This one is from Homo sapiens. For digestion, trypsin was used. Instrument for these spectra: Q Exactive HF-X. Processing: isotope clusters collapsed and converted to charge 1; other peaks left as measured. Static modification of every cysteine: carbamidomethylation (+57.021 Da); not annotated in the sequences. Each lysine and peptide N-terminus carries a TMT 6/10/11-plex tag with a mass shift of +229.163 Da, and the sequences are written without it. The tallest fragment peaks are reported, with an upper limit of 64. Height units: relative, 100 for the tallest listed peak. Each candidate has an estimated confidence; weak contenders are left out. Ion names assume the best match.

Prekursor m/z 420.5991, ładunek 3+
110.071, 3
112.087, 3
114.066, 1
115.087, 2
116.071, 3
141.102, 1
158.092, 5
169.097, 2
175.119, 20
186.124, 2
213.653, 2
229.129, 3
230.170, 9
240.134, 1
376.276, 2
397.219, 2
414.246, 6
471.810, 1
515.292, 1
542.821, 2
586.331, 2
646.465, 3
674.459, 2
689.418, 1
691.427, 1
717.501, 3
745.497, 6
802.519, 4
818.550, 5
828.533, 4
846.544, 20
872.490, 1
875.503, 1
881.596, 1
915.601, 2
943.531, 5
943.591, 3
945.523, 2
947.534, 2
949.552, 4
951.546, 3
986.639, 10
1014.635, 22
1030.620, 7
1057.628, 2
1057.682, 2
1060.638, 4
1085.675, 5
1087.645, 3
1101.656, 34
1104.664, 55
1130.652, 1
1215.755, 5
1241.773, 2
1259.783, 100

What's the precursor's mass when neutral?
1258.775 Da; that is (m/z − 1.00728) times 3.

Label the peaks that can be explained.
y1 +R at 175.119, y4 +PAA at 414.246, y5 +T at 515.292, y6 +A at 586.331, b2 +SK at 674.459, b3 +A at 745.497, b4 +T at 846.544, b5 +P at 943.591, b6 +A at 1014.635, b7 +A at 1085.675, y1-NH3 at 158.092, y2-NH3 at 229.129, y4-NH3 at 397.219, b4-H2O at 828.533, a2 at 646.465, a3 at 717.501, a4 at 818.550, a5 at 915.601, a6 at 986.639, a7 at 1057.682, precursor at 1259.783, int PAA at 240.134, imm R-NH3 at 112.087, cleaved tag at 230.170

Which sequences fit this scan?
SKATPAAR [99%]

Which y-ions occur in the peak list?
y1, y4, y5 and y6.

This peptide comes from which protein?
Beta-adrenergic receptor kinase 1 (GRK2, P25098), residues 20 to 27 (other genes whose proteins hold it: 1).

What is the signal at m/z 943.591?
m/z 943.591 is labelled b5, which refers to the first 5 residues (SKATP), charge 1+.

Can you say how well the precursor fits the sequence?
The deviation from the calculated m/z of 420.5994 is -0.7 ppm.